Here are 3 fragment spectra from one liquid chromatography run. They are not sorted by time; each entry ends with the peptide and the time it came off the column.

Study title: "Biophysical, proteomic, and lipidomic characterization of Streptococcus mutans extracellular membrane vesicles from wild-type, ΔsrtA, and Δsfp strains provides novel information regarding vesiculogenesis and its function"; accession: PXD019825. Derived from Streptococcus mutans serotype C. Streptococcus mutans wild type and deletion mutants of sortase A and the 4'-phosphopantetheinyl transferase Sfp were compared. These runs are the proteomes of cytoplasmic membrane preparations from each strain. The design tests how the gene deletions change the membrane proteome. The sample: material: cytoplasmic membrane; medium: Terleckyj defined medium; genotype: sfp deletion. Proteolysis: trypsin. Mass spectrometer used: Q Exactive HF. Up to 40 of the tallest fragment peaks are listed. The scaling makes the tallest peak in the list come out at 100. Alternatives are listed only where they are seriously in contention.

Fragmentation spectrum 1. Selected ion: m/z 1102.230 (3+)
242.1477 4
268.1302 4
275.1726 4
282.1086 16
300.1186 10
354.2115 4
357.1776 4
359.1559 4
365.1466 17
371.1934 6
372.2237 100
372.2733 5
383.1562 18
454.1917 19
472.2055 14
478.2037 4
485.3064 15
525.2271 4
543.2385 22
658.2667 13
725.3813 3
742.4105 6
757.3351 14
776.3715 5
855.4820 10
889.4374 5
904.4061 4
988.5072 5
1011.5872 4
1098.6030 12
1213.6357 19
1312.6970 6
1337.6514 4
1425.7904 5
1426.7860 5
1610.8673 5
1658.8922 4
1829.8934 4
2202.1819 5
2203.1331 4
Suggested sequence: DPSTAADVFSLPHDQLGQLVDSGVIQEIPQK (99%)
Assignments:
242.15 → internal-QL
275.17 → y(2)
282.11 → b(3)-H2O
300.12 → b(3)
354.21 → y(3)-H2O
357.18 → internal-DQL
359.16 → internal-TAAD
371.19 → internal-IQE
372.22 → y(3)
383.16 → b(4)-H2O
454.19 → b(5)-H2O
472.21 → b(5)
478.20 → internal-PHDQ
485.31 → y(4)
525.23 → b(6)-H2O
543.24 → b(6)
658.27 → b(7)
725.38 → y(6)-NH3
742.41 → y(6)
757.34 → b(8)
855.48 → y(7)
904.41 → b(9)
1011.59 → y(9)
1098.60 → y(10)
1213.64 → y(11)
1312.70 → y(12)
1337.65 → b(26)-NH3 2+
1425.79 → y(13)
1426.79 → y(13) isotope
1610.87 → y(15)
Elution time: 120.2 minutes

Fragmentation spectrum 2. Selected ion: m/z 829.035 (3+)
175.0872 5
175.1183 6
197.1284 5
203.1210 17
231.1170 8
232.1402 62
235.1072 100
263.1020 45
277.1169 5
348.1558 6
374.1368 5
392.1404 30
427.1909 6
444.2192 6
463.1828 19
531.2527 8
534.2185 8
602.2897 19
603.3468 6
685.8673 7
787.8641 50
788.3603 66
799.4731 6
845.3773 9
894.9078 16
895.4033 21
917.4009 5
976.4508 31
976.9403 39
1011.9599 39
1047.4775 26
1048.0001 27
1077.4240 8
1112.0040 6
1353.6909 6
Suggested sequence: DFEAAYVDIREVC(cam)EGEASPDGR (99%)
Assignments:
175.12 → y(1)
232.14 → y(2)
235.11 → a(2)
263.10 → b(2)
277.12 → internal-FE
348.16 → internal-FEA
374.14 → b(3)-H2O
392.14 → b(3)
427.19 → y(4)-NH3
444.22 → y(4)
463.18 → b(4)
531.25 → y(5)
534.22 → b(5)
602.29 → y(6)
787.86 → y(14) 2+
788.36 → y(8)
845.38 → y(15) 2+
894.91 → y(16) 2+
895.40 → y(16) 2+ isotope
917.40 → y(9)
976.45 → y(17) 2+
1011.96 → y(18) 2+
1047.48 → y(19) 2+
1077.42 → y(10)
1112.00 → y(20) 2+
Elution time: 88.0 minutes

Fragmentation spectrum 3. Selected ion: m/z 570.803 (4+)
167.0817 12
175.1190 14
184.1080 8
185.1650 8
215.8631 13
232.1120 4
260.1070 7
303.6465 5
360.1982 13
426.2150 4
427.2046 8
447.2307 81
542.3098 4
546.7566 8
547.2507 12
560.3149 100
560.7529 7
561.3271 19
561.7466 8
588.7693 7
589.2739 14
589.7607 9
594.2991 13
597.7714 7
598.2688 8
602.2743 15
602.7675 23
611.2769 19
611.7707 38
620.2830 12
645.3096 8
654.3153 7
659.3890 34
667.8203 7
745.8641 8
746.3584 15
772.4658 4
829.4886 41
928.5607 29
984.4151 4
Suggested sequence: QMIAYHEAGHTIVGLVLSNAR (99%)
Assignments:
175.12 → y(1)
232.11 → a(2)
260.11 → b(2)
360.20 → y(3)
426.22 → b(4)-H2O
427.20 → b(4)-NH3
447.23 → y(4)
542.31 → y(5)-H2O
560.31 → y(5)
560.75 → b(10)-H2O 2+
589.27 → b(5)-H2O
611.28 → b(11)-H2O 2+
611.77 → b(11)-NH3 2+
620.28 → b(11) 2+
659.39 → y(6)
667.82 → b(12)-H2O 2+
745.86 → b(14)-H2O 2+
746.36 → b(14)-NH3 2+
772.47 → y(7)
829.49 → y(8)
928.56 → y(9)
984.42 → b(9)-NH3
Elution time: 79.3 minutes